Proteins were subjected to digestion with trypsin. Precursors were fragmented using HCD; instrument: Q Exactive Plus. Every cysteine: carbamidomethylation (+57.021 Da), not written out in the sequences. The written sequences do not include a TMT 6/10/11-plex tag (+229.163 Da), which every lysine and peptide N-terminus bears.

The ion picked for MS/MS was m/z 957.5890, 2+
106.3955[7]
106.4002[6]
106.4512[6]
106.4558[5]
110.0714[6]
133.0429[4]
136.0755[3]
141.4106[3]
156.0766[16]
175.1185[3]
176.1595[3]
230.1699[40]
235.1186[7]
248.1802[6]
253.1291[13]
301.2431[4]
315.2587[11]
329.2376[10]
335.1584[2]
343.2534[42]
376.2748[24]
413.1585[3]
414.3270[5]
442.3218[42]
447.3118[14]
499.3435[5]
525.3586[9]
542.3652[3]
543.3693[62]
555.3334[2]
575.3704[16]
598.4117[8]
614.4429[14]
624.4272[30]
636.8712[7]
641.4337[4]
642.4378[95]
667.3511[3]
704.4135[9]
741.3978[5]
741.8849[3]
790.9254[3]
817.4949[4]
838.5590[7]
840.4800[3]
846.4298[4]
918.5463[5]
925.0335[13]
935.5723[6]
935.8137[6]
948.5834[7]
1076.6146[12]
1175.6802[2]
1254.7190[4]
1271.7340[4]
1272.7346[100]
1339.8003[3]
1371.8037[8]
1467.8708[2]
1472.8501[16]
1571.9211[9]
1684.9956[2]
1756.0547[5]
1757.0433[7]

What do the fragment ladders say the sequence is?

With a charge of 2+, the precursor at m/z 957.5890 amounts to 1913.163 Da as a neutral molecule.

y series | from C-terminus | start H2O + H+ (19.018):
y1 376.2748: +357.2570 = K(+229.16)
y2 447.3118: +71.0370 = A
y3 575.3704: +128.0586 = Q
y4 704.4135: +129.0431 = E
y5 817.4949: +113.0814 = L/I
y6 918.5463: +101.0514 = T
y8 1076.6146: +158.0683 = tentatively A + S, or G + T, order unknown
y9 1175.6802: +99.0656 = V
y10 1272.7346: +97.0544 = P
y11 1371.8037: +99.0691 = V
y12 1472.8501: +101.0464 = T
y13 1571.9211: +99.0710 = V
From the last y ion to the intact peptide (MH+): 342.25 = L/I with the terminal +229.16

The b ions, taken from the N-terminus, build up from a proton (1.007):
b1 343.2534: +342.2461 = L/I with the terminal +229.16
b2 442.3218: +99.0684 = V
b3 543.3693: +101.0475 = T
b4 642.4378: +99.0685 = V
b6 838.5590: +196.1212 = tentatively P + V, order unknown
b(n) 1339.8003: +501.2413 = residues left unassigned
b(n) 1467.8708: +128.0705 = Q
Spacing between the final b ion and MH+ minus water: 428.29 = tentatively A + K(+229.16), order unknown

Putting the steps together: LVTVPV[gap 158.0683]TLEQAK. This is not a full sequence. L = Leu or Ile.

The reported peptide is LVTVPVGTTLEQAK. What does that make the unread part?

158.0683: GT, 158.069 by calculation
Peptide mass: 1913.160 Da (calculated).

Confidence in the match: 0.99
Peaks accounted for: 230.1699 whole tag, 315.2587 a1, 343.2534 b1, 376.2748 y1, 414.3270 a2, 442.3218 b2, 447.3118 y2, 525.3586 b3-H2O, 543.3693 b3, 575.3704 y3, 614.4429 a4, 624.4272 b4-H2O, 636.8712 y10^2, 642.4378 b4, 704.4135 y4, 817.4949 y5, 838.5590 b6, 918.5463 y6, 948.5834 prec-H2O^2, 1076.6146 y8, 1175.6802 y9, 1254.7190 y10-H2O, 1272.7346 y10, 1339.8003 b11, 1371.8037 y11, 1467.8708 b12, 1472.8501 y12, 1571.9211 y13